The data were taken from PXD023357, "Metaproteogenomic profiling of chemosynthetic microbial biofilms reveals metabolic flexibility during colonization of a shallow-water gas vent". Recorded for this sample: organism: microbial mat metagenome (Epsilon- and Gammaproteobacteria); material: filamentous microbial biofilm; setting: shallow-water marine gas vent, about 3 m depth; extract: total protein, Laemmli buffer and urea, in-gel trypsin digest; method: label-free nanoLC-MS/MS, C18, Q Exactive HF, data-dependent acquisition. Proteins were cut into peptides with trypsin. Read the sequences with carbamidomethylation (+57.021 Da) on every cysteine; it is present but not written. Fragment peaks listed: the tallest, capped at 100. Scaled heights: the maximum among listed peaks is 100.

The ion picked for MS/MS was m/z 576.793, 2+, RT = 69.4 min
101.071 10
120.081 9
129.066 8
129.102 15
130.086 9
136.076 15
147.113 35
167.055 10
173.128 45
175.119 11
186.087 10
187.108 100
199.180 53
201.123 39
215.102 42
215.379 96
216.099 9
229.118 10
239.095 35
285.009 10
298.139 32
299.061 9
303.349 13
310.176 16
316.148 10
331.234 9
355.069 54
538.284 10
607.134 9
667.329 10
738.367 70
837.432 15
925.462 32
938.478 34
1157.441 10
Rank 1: DVTVAEVEYK, probability 99%
Modifications: none
Molecular formula: C51H81N11O19
Calculated monoisotopic mass: 1151.5710 Da
Bonds covered: 7 of 9
Peak labels: 129.10: y1-H2O | 130.09: y1-NH3 | 136.08: Imm-Y | 147.11: y1 | 173.13: internal-VT-CO | 187.11: a2 | 201.12: internal-VT | 215.10: b2 | 229.12: internal-EV | 298.14: b3-H2O | 310.18: y2 | 316.15: b3 | 538.28: y4 | 667.33: y5 | 738.37: y6 | 837.43: y7 | 938.48: y8